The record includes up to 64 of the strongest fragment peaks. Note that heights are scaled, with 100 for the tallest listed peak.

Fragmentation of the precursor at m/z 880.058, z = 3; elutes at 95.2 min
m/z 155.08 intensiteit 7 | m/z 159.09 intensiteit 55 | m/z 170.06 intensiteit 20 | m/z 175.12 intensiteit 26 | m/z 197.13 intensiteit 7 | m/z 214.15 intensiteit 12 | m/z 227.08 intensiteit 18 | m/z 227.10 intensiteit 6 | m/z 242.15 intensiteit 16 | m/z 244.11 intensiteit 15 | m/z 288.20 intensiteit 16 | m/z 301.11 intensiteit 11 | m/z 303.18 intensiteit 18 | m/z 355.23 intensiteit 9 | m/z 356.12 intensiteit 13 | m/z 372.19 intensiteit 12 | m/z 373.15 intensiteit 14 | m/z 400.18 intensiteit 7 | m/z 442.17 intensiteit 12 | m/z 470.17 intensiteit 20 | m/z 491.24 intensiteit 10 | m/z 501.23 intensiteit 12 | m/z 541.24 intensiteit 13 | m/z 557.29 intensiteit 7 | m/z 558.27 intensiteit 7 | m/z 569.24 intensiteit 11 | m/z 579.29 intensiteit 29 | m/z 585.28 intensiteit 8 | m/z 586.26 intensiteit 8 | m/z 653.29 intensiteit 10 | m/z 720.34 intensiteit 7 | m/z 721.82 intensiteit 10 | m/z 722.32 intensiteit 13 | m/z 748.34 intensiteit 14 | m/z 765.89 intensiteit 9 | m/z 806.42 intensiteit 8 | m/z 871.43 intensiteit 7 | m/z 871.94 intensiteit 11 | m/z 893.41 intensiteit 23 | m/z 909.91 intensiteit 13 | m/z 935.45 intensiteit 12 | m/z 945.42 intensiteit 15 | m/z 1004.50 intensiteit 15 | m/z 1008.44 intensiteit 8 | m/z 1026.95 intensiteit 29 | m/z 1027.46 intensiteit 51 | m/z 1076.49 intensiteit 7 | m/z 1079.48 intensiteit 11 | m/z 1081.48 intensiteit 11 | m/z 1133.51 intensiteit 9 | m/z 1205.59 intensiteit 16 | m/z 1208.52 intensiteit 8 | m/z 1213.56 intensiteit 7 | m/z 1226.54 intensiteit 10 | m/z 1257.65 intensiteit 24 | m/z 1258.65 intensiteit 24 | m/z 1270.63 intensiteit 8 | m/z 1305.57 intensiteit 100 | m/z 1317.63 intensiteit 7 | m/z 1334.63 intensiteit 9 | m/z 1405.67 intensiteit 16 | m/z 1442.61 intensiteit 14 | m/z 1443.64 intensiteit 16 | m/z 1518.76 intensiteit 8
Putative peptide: WGENVYATQFHPEADAQDFEQR
Chance of being right: 99%
Modifications: none | Theoretical neutral mass: 2637.1520 Da | Share of listed intensity explained: 57% | Cleavages seen: 16 of 21 | Protein match: Glutamine amidotransferase, class-I (SPO1071, Q5LUI3) | Residues: 181-202 | Measured neutral mass: 2637.152 Da | Order not shown by the fragments: T8-F10, A16-D18, F19-E20
Labelled peaks: 159.09 imm. W | 175.12 y1 | 227.10 internal PE | 244.11 b2 | 301.11 internal GEN | 303.18 y2 | 373.15 b3 | 400.18 internal GENV | 470.17 b4-NH3 | 558.27 a5 | 569.24 b5-NH3 | 579.29 y4 | 586.26 b5 | 653.29 y11^2 | 721.82 y12^2 | 722.32 y12^2 M+1 | 893.41 y7 | 909.91 y15^2 | 945.42 y16^2 | 1008.44 y8 | 1026.95 y17^2 | 1027.46 y17^2 M+1 | 1076.49 y18^2 | 1079.48 y9 | 1133.51 y19^2 | 1208.52 y10 | 1226.54 y21^2 | 1305.57 y11 | 1442.61 y12
Likely interfering peptide: GAKDEPGVPFDVLEER (2+), giving 372.19 b4 | 501.23 b5 | 1004.50 y8 | 1257.65 y11

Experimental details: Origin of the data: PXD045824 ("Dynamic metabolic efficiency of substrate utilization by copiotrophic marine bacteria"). Species in the dataset: Alteromonas macleodii and Ruegeria pomeroyi DSS-3. Protein cleavage by trypsin. Acquisition was done on Orbitrap Fusion.